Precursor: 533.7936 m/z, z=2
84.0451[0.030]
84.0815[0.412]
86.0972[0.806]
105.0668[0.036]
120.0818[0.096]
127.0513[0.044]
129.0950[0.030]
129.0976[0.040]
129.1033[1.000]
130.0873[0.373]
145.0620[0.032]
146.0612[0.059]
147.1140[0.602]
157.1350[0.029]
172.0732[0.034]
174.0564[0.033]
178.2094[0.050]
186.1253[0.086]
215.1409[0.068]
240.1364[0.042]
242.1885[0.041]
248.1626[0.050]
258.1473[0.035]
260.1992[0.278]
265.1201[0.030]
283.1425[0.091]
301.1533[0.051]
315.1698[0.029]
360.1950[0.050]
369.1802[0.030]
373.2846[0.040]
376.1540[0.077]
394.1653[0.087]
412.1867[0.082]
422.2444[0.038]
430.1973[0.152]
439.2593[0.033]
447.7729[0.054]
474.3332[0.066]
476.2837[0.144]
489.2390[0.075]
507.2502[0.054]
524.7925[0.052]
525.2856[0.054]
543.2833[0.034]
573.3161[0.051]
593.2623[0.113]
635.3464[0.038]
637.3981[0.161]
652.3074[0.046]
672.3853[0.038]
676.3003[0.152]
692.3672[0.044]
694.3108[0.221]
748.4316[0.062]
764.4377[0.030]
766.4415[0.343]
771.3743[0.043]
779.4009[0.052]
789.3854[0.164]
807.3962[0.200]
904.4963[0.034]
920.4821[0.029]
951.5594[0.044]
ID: N[Deamidated]GKEYTIIK (confidence 99%)
Calculated monoisotopic mass: 1065.5706 Da
Mass error: +1.9 ppm
Intensity explained: 86%
Bonds covered: 8 of 8
Ion assignments:
  129.1033 y1-H2O
  86.0972 L/I immonium
  147.1140 y1
  84.0815 K-NH3 immonium
  130.0873 y1-NH3
  766.4415 y6
  260.1992 y2
  694.3108 b6
  807.3962 b7
  789.3854 b7-H2O
  637.3981 y5
  430.1973 b4
  676.3003 b6-H2O
  476.2837 y8^2
  593.2623 b5
  283.1425 b3-H2O
  394.1653 int. EYT
  186.1253 int. GK
  412.1867 b4-H2O
  376.1540 int. EYT-H2O
  215.1409 int. TI
  474.3332 y4
  748.4316 y6-H2O
  447.7729 y7^2
  507.2502 int. EYTI
  525.2856 p-NH3^2
  779.4009 a7
  524.7925 p-H2O^2
  301.1533 b3
  951.5594 y8
  240.1364 int. KE-H2O
  242.1885 y2-H2O
  373.2846 y3
  258.1473 int. KE
  439.2593 y7-NH3^2
  145.0620 a2
  265.1201 int. YT
  84.0451 E-H2O immonium
  315.1698 int. GKE
  920.4821 b8

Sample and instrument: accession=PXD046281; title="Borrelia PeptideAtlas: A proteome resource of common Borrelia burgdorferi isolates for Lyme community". organism=Borreliella burgdorferi. Experimental condition: run type: fraction series; strain: B31-5A4; extract: total proteome, high pH reversed-phase fractionation; fraction: fraction 12.